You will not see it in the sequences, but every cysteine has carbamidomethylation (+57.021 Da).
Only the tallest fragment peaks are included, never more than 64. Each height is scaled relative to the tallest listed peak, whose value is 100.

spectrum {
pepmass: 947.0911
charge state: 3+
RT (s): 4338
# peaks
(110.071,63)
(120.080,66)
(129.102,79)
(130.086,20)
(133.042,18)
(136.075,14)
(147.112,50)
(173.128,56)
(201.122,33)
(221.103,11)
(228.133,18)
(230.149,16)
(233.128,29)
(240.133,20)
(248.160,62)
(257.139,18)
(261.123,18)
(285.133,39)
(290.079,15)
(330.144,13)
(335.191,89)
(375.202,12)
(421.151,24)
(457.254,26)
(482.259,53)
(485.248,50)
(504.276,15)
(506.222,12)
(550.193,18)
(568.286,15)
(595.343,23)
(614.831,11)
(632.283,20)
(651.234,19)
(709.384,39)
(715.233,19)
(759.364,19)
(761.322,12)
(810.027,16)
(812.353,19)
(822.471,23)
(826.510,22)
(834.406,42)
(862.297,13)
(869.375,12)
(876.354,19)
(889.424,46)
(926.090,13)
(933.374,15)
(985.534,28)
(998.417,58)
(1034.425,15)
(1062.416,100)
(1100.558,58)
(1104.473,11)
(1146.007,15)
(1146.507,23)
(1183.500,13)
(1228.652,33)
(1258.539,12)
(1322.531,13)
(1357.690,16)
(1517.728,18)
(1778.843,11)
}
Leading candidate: SLFHM[+15.9949]EDGEPYCEKDYINLFSTK
Probability: 99%
PTMs: oxidation on M5
Molecular formula: C126H183N29O42S2
Calculated mass: 2838.2517 Da
Intensity explained: 86%
Cleavages seen: 19 of 22
Species: Homo sapiens
Measured neutral mass: 2838.251 Da
Fragment ions: 1062.416 [b9], 335.191 [y3], 129.102 [y1-H2O], 120.080 [immonium F], 110.071 [immonium H], 248.160 [y2], 1100.558 [y9], 998.417 [b9-CH4SO], 173.128 [a2], 482.259 [y4], 147.112 [y1], 485.248 [b4], 889.424 [y14²⁺], 709.384 [y6], 285.133 [internal-FH], 1228.652 [y10], 201.122 [b2], 233.128 [internal-PY-CO], 985.534 [y8], 457.254 [a4], 421.151 [internal-PYC], 595.343 [y5], 822.471 [y7], 130.086 [y1-NH3], 632.283 [b5], 876.354 [b7], 812.353 [b7-CH4SO], 759.364 [y12²⁺], 257.139 [internal-FH-CO], 261.123 [internal-PY], 228.133 [internal-IN], 133.042 [immonium C(cam)], 1517.728 [y12], 550.193 [internal-EPYC], 1357.690 [y11], 230.149 [y2-H2O], 568.286 [b5-CH4SO], 504.276 [internal-YINL], 1034.425 [a9], 933.374 [b8], 290.079 [internal-CE], 136.075 [immonium Y], 1322.531 [b11], 1258.539 [b11-CH4SO], 761.322 [b6], 506.222 [internal-DYIN], 869.375 [b8-CH4SO], 375.202 [internal-NLF], 614.831 [y10²⁺]

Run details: Taxonomy: Homo sapiens. Conditions of this sample: clinical group: histologically normal; time: adult; material: heart; extract: SDS-PAGE gel protein fractionation; method: gel fractionation, LTQ Orbitrap Elite; fraction: 09. Fragmented by HCD.